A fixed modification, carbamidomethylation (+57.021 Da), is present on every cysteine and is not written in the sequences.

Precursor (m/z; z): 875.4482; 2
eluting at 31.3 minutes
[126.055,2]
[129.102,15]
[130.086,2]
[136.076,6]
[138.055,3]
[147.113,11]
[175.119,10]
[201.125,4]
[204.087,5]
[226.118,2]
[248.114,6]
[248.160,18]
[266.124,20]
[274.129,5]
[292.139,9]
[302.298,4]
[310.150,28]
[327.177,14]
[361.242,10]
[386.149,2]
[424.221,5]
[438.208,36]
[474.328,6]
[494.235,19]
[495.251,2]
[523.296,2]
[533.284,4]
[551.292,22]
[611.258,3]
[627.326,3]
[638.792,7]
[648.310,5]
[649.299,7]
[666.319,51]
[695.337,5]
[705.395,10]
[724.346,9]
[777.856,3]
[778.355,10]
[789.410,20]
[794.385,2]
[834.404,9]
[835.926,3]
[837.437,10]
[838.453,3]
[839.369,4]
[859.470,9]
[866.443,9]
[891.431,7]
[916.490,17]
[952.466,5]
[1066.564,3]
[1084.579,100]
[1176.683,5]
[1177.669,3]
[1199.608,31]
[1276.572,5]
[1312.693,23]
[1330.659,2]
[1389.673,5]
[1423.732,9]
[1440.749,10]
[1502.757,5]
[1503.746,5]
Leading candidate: ATHQLDPAGPCQIITK
Certainty: 0.99
Molecular formula: C75H124N22O24S; Calculated mass: 1748.8880 Da; Precursor error: -3.5 ppm; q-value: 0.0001; Precursor neutral mass: 1748.882 Da
Marked peaks:
* 1084.579 = y10+
* 666.319 = b6+
* 438.208 = b4+
* 1199.608 = y11+
* 310.150 = b3+
* 1312.693 = y12+
* 551.292 = b5+
* 789.410 = y14++
* 266.124 = internal-HQ
* 494.235 = internal-HQLD
* 248.160 = y2+
* 916.490 = y8+
* 129.102 = y1-H2O+
* 147.113 = y1+
* 361.242 = y3+
* 1440.749 = y13+
* 1423.732 = y13-NH3+
* 834.404 = b8+
* 866.443 = precursor-H2O++
* 292.139 = b3-H2O+
* 859.470 = y7+
* 638.792 = b12++
* 649.299 = b6-NH3+
* 891.431 = b9+
* 474.328 = y4+
* 695.337 = b13++
* 1276.572 = b12+
* 648.310 = b6-H2O+
* 533.284 = b5-H2O+
* 1066.564 = y10-H2O+
* 611.258 = internal-PAGPCQ
* 226.118 = internal-PAG
* 523.296 = a5+
* 386.149 = internal-PCQ
* 130.086 = y1-NH3+

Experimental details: The sample was digested using trypsin.